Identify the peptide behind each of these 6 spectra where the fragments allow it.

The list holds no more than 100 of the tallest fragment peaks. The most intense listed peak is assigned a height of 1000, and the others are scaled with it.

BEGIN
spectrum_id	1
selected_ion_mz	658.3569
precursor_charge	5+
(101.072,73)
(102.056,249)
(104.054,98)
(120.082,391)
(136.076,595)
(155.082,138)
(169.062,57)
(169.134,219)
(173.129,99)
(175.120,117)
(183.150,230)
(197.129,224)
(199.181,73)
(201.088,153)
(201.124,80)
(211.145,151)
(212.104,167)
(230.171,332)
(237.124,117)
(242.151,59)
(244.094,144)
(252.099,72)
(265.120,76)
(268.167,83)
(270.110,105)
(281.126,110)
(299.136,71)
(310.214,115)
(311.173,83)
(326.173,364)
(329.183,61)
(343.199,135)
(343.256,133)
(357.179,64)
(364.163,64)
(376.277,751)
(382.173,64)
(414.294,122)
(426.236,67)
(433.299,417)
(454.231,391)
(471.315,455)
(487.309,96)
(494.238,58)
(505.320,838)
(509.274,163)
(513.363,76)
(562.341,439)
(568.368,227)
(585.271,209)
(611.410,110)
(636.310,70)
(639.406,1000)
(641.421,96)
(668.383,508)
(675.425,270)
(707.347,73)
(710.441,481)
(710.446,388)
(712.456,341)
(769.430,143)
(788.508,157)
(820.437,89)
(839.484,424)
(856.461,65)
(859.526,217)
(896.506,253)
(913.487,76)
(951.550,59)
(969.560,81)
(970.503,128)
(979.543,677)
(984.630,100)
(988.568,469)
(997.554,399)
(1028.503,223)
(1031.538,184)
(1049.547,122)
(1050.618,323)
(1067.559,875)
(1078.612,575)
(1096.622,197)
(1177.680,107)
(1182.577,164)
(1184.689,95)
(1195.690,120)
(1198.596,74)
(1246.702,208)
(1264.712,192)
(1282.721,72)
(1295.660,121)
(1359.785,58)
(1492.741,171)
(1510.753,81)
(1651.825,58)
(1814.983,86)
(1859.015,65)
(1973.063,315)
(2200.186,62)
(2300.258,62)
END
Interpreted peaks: 376.277 = y1+ +K(+229.16); 505.320 = y2+ +E; 668.383 = y3+ +Y; 769.430 = y4+ +T; 856.461 = y5+ +S; 913.487 = y6+ +G; 970.503 = y7+ +G; 1067.559 = y8+ +P; 1198.596 = y9+ +M; 1651.825 = y13+; 343.256 = b1+ +(+229.16)-L; 414.294 = b2+ +A; 471.315 = b3+ +G; 568.368 = b4+ +P; 639.406 = b5+ +A; 710.441 = b6+ +A; 839.484 = b7+ +E; 896.506 = b8+ +G; 997.554 = b9+ +T; 1096.622 = b10+ +V; 1195.690 = b11+ +V; 1282.721 = b12+ +S; 487.309 = y2-H2O+; 1049.547 = y8-H2O+; 979.543 = b9-H2O+; 1078.612 = b10-H2O+; 1177.680 = b11-H2O+; 1264.712 = b12-H2O+; 2300.258 = b22-H2O+; 611.410 = a5+; 969.560 = a9+; 155.082 = GP internal; 173.129 = TV-CO internal; 183.150 = LP-CO internal; 201.088 = AE internal; 201.124 = TV internal; 211.145 = LP internal; 212.104 = PGG internal; 237.124 = TY-CO internal; 242.151 = LAG internal; 244.094 = DQ internal; 265.120 = TY internal; 268.167 = GLP internal; 299.136 = PGGS internal; 326.173 = PLD internal; 329.183 = SLAG internal; 357.179 = LDQ internal; 454.231 = PLDQ internal; 585.271 = PLDQM internal; 101.072 = immonium Q; 102.056 = immonium E; 104.054 = immonium M; 136.076 = immonium Y; 230.171 = intact tag
Leading candidate: (+229.16)-LAGPAAEGTVVSLAGLPLDQMPGGSTYEK(+229.16)
ID confidence: 0.99
Calculated mass: 3286.7525 Da
Precursor mass error: -1.3 ppm
Source protein: ABC-type transporter, periplasmic component: HAAT family (H16_A3630, Q0K5N4)
Location: 267-295
Organism: Cupriavidus necator
Observed mass: 3286.748 Da
Order taken from the database: L13-L16, P17-Q20

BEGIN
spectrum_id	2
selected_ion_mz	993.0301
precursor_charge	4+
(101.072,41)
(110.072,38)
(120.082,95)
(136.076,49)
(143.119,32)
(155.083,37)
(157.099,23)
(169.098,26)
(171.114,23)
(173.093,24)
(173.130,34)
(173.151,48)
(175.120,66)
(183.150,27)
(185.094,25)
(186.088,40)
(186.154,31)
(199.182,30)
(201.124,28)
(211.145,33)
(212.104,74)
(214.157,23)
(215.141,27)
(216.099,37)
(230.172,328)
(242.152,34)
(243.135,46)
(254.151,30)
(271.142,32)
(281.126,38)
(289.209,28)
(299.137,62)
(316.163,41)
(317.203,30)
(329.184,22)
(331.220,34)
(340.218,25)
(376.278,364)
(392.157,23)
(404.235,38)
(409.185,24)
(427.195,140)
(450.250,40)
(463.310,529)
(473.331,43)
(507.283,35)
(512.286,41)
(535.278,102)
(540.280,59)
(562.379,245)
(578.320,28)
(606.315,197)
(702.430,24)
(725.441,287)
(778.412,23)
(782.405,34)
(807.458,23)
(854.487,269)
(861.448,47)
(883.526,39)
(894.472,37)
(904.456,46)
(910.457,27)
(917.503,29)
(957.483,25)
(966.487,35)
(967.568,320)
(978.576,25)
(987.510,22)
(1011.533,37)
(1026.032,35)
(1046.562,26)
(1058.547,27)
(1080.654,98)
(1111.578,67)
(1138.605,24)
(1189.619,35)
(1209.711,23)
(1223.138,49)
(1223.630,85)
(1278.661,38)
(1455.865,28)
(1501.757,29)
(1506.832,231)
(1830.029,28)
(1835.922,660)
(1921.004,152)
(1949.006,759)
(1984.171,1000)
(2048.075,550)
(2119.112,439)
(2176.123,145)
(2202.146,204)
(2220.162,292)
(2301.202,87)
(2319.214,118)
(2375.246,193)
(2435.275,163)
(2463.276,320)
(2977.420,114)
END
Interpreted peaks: 376.278 = y1+ +K(+229.16); 463.310 = y2+ +S; 562.379 = y3+ +V; 725.441 = y4+ +Y; 854.487 = y5+ +E; 967.568 = y6+ +I; 1080.654 = y7+ +I; 1506.832 = y12+; 317.203 = b1+ +(+229.16)-S; 404.235 = b2+ +S; 535.278 = b3+ +M; 606.315 = b4+ +A; 917.503 = b7+ +PTL; 1278.661 = b10+ +VFD; 782.405 = b12++ +RE; 1835.922 = b15+ +SGQ; 1949.006 = b16+ +L; 2048.075 = b17+ +V; 2119.112 = b18+ +A; 2220.162 = b19+ +T; 2319.214 = b20+ +V; 2463.276 = b22+ +GS; 966.487 = b16-NH3++; 2202.146 = b19-H2O+; 2301.202 = b20-H2O+; 1223.138 = b22-H2O++; 1223.630 = b22-NH3++; 289.209 = a1+; 507.283 = a3+; 578.320 = a4+; 1921.004 = a16+; 2435.275 = a22+; 143.119 = VA-CO internal; 155.083 = PG internal; 157.099 = VG internal; 169.098 = AP internal; 171.114 = VA internal; 173.093 = AT internal; 173.130 = TV-CO internal; 185.094 = SP internal; 186.088 = GQ internal; 201.124 = TV internal; 212.104 = PGG internal; 214.157 = QL-CO internal; 215.141 = TL internal; 216.099 = SQ internal; 242.152 = QL internal; 243.135 = IE internal; 299.137 = GSPG internal; 329.184 = SQI internal; 427.195 = PGGSQ internal; 540.280 = PGGSQI internal; 101.072 = immonium Q; 120.082 = immonium F; 136.076 = immonium Y; 230.172 = intact tag
Leading candidate: (+229.16)-SSMAPTLVFDRESGQLVATVGSPGGSQIIEYVSK(+229.16)
ID confidence: 0.99
Calculated mass: 3968.0971 Da
Precursor mass error: -1.5 ppm
Source protein: Glutathione hydrolase proenzyme (ggt, Q0KCN2)
Location: 504-537
Organism: Cupriavidus necator
Observed mass: 3968.091 Da
Order taken from the database: P5-L7, V8-D10, R11-E12, S13-Q15, G21-S22, P23-Q27

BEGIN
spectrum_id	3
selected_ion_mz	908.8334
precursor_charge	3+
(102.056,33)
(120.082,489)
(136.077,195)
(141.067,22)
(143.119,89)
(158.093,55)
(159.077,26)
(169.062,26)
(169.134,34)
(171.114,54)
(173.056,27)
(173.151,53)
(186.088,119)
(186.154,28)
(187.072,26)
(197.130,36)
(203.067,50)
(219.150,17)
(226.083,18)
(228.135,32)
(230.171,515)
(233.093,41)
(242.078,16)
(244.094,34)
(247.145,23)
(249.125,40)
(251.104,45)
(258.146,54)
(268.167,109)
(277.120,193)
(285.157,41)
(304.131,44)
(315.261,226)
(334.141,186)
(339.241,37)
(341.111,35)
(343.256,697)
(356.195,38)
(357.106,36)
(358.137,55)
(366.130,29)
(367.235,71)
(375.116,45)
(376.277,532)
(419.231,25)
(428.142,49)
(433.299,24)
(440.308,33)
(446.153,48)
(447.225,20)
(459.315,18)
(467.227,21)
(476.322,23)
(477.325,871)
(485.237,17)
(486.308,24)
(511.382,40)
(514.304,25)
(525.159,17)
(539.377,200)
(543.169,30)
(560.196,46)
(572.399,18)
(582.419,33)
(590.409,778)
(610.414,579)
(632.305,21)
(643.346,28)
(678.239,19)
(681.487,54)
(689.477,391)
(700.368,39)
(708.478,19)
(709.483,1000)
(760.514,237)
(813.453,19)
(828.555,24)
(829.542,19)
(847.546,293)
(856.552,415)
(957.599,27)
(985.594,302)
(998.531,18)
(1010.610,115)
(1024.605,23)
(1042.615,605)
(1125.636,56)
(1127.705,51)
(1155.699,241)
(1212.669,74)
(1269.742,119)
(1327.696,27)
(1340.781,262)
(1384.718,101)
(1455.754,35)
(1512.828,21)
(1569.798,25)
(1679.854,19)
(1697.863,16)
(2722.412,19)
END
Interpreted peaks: 376.277 = y1+ +K(+229.16); 477.325 = y2+ +T; 590.409 = y3+ +I; 689.477 = y4+ +V; 760.514 = y5+ +A; 847.546 = y6+ +S; 1010.610 = y7+ +Y; 1125.636 = y8+ +D; 1212.669 = y9+ +S; 1327.696 = y10+ +D; 1384.718 = y11+ +G; 1455.754 = y12+ +A; 1569.798 = y13+ +N; 343.256 = b1+ +(+229.16)-I; 440.308 = b2+ +P; 539.377 = b3+ +V; 610.414 = b4+ +A; 709.483 = b5+ +V; 856.552 = b6+ +F; 985.594 = b7+ +E; 1042.615 = b8+ +G; 1155.699 = b9+ +I; 1269.742 = b10+ +N; 1340.781 = b11+ +A; 1512.828 = b13+ +GD; 459.315 = y2-H2O+; 572.399 = y3-H2O+; 829.542 = y6-H2O+; 1024.605 = b8-H2O+; 1697.863 = b15-NH3+; 315.261 = a1+; 511.382 = a3+; 582.419 = a4+; 681.487 = a5+; 828.555 = a6+; 957.599 = a7+; 1127.705 = a9+; 141.067 = SA-H2O internal; 143.119 = VA-CO internal; 158.093 = NA-CO internal; 159.077 = SA internal; 169.062 = EG-H2O internal; 169.134 = PV-CO internal; 171.114 = VA internal; 173.056 = GD internal; 186.088 = NA internal; 187.072 = EG internal; 197.130 = PV internal; 203.067 = DS internal; 219.150 = VF-CO internal; 228.135 = IN internal; 233.093 = YS-H2O internal; 244.094 = AGD internal; 247.145 = VF internal; 249.125 = FE-CO internal; 251.104 = YS internal; 258.146 = SAV internal; 268.167 = PVA internal; 277.120 = FE internal; 285.157 = GIN internal; 334.141 = FEG internal; 356.195 = GINA internal; 358.137 = NAGD internal; 366.130 = SDY internal; 367.235 = PVAV internal; 375.116 = GDSD internal; 447.225 = AVFE internal; 514.304 = PVAVF internal; 643.346 = PVAVFE internal; 102.056 = immonium E; 120.082 = immonium F; 136.077 = immonium Y; 230.171 = intact tag
Leading candidate: (+229.16)-IPVAVFEGINAGDSDYSAVITK(+229.16)
ID confidence: 0.99
Calculated mass: 2723.4787 Da
Precursor mass error: -0.1 ppm
Source protein: ABC-type transporter, periplasmic component: HAAT family (livK1, Q0K8G3)
Location: 192-213
Organism: Cupriavidus necator
Observed mass: 2723.478 Da
Order taken from the database: none

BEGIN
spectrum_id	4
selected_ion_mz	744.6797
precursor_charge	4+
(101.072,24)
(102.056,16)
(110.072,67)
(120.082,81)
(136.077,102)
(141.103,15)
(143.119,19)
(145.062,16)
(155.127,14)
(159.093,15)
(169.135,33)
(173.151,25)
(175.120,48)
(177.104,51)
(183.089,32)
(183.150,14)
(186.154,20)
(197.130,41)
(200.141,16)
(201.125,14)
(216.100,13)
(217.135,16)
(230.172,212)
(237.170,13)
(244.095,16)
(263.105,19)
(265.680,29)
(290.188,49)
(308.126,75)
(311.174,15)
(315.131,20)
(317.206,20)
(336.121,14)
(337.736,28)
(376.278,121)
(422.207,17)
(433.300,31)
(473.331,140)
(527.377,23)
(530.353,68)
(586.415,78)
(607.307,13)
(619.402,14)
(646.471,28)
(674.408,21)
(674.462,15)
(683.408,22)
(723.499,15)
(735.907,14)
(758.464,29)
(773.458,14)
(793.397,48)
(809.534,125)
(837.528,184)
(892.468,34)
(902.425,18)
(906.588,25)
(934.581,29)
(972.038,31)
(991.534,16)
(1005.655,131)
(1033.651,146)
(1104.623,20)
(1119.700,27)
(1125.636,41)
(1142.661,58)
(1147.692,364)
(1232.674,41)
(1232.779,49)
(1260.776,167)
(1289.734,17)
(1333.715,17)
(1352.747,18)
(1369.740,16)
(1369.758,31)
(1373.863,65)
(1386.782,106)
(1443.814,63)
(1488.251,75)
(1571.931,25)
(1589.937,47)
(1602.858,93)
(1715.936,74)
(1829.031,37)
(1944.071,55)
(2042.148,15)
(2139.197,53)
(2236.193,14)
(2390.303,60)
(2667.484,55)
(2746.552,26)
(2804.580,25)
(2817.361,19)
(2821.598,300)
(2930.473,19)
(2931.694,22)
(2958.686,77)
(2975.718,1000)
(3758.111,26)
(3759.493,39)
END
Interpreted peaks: 376.278 = y1+ +K(+229.16); 473.331 = y2+ +P; 237.170 = y2++; 586.415 = y3+ +L; 758.464 = y5+ +GD; 1142.661 = y8+ +PMR; 1289.734 = y9+ +F; 1386.782 = y10+ +P; 1602.858 = y12+ +DT; 1715.936 = y13+ +L; 1829.031 = y14+ +L; 972.038 = y15++ +N; 2042.148 = y16+ +V; 2139.197 = y17+ +P; 317.206 = b1+ +(+229.16)-S; 674.462 = b2+ +K(+229.16); 337.736 = b2++; 837.528 = b3+ +Y; 934.581 = b4+ +P; 1033.651 = b5+ +V; 1147.692 = b6+ +N; 1260.776 = b7+ +L; 1373.863 = b8+ +L; 1589.937 = b10+ +DT; 2390.303 = b17+; 1125.636 = y8-NH3+; 1369.758 = y10-NH3+; 735.907 = y11-NH3++; 1571.931 = b10-H2O+; 646.471 = a2+; 809.534 = a3+; 906.588 = a4+; 1005.655 = a5+; 1119.700 = a6+; 1232.779 = a7+; 2975.718 = prec+; 169.135 = PV-CO internal; 197.130 = PV internal; 311.174 = PVN internal; 120.082 = immonium F; 136.077 = immonium Y; 230.172 = intact tag
Leading candidate: (+229.16)-SK(+229.16)YPVNLLDTPFPMRGDLPK(+229.16)
ID confidence: 0.99
Calculated mass: 2974.6923 Da
Precursor mass error: -0.9 ppm
Source protein: Isoleucine--tRNA ligase (ileS, Q0K7A0)
Location: 12-31
Organism: Cupriavidus necator
Observed mass: 2974.690 Da
Order taken from the database: D9-T10, P13-R15, G16-D17

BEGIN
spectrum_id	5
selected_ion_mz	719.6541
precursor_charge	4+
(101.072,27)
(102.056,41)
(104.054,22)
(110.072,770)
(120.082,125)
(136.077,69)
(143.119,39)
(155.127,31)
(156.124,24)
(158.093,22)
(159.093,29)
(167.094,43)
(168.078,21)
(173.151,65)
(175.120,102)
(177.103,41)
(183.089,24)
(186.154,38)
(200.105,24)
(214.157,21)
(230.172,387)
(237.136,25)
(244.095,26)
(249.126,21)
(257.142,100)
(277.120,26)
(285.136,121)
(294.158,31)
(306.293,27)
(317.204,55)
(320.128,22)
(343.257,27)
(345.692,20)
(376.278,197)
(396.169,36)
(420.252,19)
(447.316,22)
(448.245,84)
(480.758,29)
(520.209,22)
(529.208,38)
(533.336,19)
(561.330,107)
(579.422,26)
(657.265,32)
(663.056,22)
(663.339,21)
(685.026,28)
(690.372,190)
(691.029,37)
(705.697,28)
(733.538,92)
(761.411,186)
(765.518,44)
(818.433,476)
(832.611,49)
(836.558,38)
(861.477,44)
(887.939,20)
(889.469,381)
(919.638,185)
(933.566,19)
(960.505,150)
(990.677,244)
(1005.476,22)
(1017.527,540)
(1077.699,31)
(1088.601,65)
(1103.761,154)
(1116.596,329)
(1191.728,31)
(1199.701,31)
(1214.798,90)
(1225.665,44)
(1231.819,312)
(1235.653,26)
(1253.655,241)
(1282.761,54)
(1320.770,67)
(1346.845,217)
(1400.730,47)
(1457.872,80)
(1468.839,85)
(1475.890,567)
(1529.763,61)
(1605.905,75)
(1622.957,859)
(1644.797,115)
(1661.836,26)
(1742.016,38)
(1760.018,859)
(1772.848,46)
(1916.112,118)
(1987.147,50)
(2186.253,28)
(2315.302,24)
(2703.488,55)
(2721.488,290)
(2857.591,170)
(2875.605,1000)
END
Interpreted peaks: 376.278 = y1+ +K(+229.16); 733.538 = y2+ +K(+229.16); 832.611 = y3+ +V; 919.638 = y4+ +S; 990.677 = y5+ +A; 1103.761 = y6+ +L; 1231.819 = y7+ +Q; 1346.845 = y8+ +D; 1475.890 = y9+ +E; 1622.957 = y10+ +F; 1760.018 = y11+ +H; 1916.112 = y13+ +GV; 1987.147 = y14+ +A; 663.056 = y14+++; 2186.253 = y17+ +AGA; 2315.302 = y18+ +E; 317.204 = b1+ +(+229.16)-S; 448.245 = b2+ +M; 561.330 = b3+ +I; 690.372 = b4+ +E; 761.411 = b5+ +A; 818.433 = b6+ +G; 889.469 = b7+ +A; 960.505 = b8+ +A; 1017.527 = b9+ +G; 1116.596 = b10+ +V; 1253.655 = b11+ +H; 1400.730 = b12+ +F; 1529.763 = b13+ +E; 1644.797 = b14+ +D; 1772.848 = b15+ +Q; 1214.798 = y7-NH3+; 1457.872 = y9-H2O+; 1742.016 = y11-H2O+; 1235.653 = b11-H2O+; 420.252 = a2+; 533.336 = a3+; 861.477 = a7+; 1088.601 = a10+; 1225.665 = a11+; 2875.605 = prec+; 200.105 = AGA internal; 237.136 = VH internal; 244.095 = DQ internal; 249.126 = FE-CO internal; 257.142 = HF-CO internal; 277.120 = FE internal; 285.136 = HF internal; 294.158 = GVH internal; 520.209 = FEDQ internal; 529.208 = HFED internal; 101.072 = immonium Q; 102.056 = immonium E; 104.054 = immonium M; 110.072 = immonium H; 120.082 = immonium F; 230.172 = intact tag
Leading candidate: (+229.16)-SMIEAGAAGVHFEDQLASVK(+229.16)K(+229.16)
ID confidence: 0.99
Calculated mass: 2874.5882 Da
Precursor mass error: -0.3 ppm
Source protein: Isocitrate lyase (iclB, Q0K9J7)
Location: 166-186
Organism: Cupriavidus necator
Observed mass: 2874.587 Da
Order taken from the database: none

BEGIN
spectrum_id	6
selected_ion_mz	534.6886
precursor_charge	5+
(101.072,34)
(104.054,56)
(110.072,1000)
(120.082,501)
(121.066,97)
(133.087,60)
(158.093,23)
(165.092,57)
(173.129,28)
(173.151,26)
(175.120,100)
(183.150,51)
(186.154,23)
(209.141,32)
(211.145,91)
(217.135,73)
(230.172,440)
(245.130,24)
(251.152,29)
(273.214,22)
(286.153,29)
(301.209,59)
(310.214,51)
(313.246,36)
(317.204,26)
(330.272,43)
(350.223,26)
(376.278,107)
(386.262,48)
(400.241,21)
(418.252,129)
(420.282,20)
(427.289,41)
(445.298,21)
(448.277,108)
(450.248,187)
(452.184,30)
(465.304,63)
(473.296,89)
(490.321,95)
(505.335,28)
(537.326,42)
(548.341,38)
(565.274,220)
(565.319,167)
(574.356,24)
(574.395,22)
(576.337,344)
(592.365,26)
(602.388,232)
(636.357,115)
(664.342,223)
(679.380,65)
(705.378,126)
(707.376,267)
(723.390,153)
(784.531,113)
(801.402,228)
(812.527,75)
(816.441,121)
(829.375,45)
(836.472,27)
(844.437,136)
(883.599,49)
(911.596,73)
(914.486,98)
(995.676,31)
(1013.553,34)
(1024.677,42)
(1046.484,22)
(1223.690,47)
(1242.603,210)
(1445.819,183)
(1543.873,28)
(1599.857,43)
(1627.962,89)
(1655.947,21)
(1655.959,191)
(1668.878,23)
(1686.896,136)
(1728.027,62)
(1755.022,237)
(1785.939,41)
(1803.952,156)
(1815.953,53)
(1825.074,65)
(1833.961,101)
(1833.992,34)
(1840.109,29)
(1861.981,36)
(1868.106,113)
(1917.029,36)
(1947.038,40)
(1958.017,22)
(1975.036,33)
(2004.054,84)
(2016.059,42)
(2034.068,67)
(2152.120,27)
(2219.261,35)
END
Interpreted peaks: 175.120 = y1+ +R; 1833.961 = y15+; 1947.038 = y16+ +I; 2034.068 = y17+ +S; 636.357 = b4+; 723.390 = b5+ +S; 836.472 = b6+ +I; 158.093 = y1-NH3+; 400.241 = y6-H2O++; 816.441 = y13-H2O++; 1815.953 = y15-H2O+; 2016.059 = y17-H2O+; 705.378 = b5-H2O+; 104.054 = immonium M; 120.082 = immonium F; 230.172 = intact tag
Leading candidate: (+229.16)-TFGTSISPWVVTM(+15.99)EALEPFRR
ID confidence: 0.40
Observed mass: 2668.407 Da

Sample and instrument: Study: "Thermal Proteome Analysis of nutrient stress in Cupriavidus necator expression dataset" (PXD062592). Taxonomy: Cupriavidus necator H16. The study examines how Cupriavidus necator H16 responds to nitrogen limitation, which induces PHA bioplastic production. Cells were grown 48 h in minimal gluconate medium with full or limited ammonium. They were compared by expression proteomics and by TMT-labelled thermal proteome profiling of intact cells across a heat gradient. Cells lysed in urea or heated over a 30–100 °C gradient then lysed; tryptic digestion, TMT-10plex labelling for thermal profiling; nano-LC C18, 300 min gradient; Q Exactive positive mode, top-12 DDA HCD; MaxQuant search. The enzyme used for digestion was trypsin. These spectra were measured on Q Exactive. Fragment peaks have been charge-reduced to 1+ wherever their charge could be determined.